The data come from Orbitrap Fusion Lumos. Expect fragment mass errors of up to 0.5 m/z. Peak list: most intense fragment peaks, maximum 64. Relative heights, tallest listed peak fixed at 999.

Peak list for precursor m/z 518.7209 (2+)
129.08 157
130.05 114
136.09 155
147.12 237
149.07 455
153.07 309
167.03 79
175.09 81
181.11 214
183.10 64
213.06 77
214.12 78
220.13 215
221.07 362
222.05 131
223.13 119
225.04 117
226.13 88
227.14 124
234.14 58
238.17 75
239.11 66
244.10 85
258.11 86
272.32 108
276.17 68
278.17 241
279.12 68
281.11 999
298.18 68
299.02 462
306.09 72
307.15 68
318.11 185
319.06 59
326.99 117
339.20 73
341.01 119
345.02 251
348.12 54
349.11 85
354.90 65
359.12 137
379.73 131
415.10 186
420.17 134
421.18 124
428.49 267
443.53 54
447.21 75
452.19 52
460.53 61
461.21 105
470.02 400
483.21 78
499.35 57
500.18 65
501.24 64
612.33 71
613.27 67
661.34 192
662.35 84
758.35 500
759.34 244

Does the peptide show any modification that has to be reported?
Yes - phosphorylation on T1.

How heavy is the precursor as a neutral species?
It is 1035.427 Da, since (m/z − 1.00728) × 2 gives that value.

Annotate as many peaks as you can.
129.08: y1-H2O, 147.12: y1, 181.11: b2-H3PO4, 258.11: y2-H2O, 276.17: y2, 278.17: b3-H3PO4, 348.12: a3, 349.11: b4-H3PO4, 379.73: y7²⁺, 428.49: y8²⁺, 447.21: b4, 461.21: y4, 470.02: parent-H3PO4²⁺, 661.34: y6, 662.35: y6 iso1, 758.35: y7, 759.34: y7 iso1

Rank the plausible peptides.
T[Phospho]PPAEGQEK
Confidence: very high

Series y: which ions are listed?
y1, y2, y4, y6, y7 and y8.

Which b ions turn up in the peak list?
b4.

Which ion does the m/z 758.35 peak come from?
m/z 758.35: y7, the last 7 residues (PAEGQEK), charge 1+.